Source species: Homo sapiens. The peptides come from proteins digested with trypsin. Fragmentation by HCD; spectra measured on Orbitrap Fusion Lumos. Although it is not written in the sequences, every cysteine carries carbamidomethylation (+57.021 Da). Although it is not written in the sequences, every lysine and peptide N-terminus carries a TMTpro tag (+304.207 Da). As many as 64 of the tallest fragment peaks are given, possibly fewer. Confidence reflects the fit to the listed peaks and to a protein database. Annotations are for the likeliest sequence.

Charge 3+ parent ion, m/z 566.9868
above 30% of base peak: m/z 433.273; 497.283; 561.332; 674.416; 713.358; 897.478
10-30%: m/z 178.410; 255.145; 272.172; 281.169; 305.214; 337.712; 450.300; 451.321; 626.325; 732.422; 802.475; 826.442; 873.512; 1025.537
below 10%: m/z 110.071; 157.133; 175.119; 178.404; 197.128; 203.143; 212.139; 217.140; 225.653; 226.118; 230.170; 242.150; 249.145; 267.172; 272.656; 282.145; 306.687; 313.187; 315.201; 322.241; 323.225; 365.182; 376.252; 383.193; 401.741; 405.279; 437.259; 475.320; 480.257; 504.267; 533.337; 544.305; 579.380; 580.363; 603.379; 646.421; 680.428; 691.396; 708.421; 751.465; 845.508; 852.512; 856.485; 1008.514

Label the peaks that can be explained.
175.119 → y1 +R
272.172 → y2 +P
497.283 → y4 +PQ
249.145 → y4^2
626.325 → y5 +E
713.358 → y6 +S
826.442 → y7 +L
897.478 → y8 +A
1025.537 → y9 +Q
433.273 → b1 +Q
561.332 → b2 +Q
674.416 → b3 +L
802.475 → b4 +Q
873.512 → b5 +A
255.145 → y2-NH3
480.257 → y4-NH3
1008.514 → y9-NH3
504.267 → y9-H2O^2
544.305 → b2-NH3
856.485 → b5-NH3
405.279 → a1
533.337 → a2
646.421 → a3
226.118 → int PQ
242.150 → int QL
313.187 → int LQA
305.214 → cleaved tag

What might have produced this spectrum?
QQLQALSEPQPR (99%)

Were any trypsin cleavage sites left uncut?
Zero.

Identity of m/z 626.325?
At m/z 626.325 the ion is y5, which denotes the last 5 residues (EPQPR), charge 1+.

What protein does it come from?
Golgi membrane protein 1 (GOLM1, Q8NBJ4), residues 198 to 209.